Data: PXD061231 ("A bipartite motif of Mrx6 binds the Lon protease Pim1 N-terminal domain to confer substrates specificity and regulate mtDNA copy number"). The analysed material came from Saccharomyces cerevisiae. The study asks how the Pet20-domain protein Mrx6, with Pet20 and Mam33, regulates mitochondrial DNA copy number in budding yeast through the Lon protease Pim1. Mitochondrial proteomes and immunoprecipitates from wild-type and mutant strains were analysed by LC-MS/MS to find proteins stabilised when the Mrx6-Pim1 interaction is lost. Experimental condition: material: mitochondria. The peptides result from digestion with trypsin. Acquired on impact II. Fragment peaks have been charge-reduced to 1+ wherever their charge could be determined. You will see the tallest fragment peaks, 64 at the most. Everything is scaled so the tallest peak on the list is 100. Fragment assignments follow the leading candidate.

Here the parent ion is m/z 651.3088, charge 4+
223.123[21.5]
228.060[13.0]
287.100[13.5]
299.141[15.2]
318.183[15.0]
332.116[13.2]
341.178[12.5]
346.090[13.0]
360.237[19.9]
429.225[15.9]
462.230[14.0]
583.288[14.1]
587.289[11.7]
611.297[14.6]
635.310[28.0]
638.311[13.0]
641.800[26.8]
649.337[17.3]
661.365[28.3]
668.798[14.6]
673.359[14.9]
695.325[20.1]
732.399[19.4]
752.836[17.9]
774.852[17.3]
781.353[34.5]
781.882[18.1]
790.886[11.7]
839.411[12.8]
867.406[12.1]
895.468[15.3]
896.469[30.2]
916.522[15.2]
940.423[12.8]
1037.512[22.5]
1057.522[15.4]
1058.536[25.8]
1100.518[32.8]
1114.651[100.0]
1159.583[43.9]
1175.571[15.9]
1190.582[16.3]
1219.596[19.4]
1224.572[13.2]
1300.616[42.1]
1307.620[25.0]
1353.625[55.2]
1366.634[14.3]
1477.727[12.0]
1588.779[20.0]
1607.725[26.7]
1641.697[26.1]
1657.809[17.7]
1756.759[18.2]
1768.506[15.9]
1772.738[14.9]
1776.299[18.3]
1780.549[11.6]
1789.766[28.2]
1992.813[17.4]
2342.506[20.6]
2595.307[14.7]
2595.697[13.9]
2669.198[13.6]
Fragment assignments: {"1477.727": "y13", "895.468": "y16++ +LAQ", "940.423": "b18++", "638.311": "y11-NH3++", "1588.779": "y14-NH3", "774.852": "b15-H2O++"}
Leading candidate: EGDSHAESLAQQGKQPTDLAYNSR
Confidence: 60%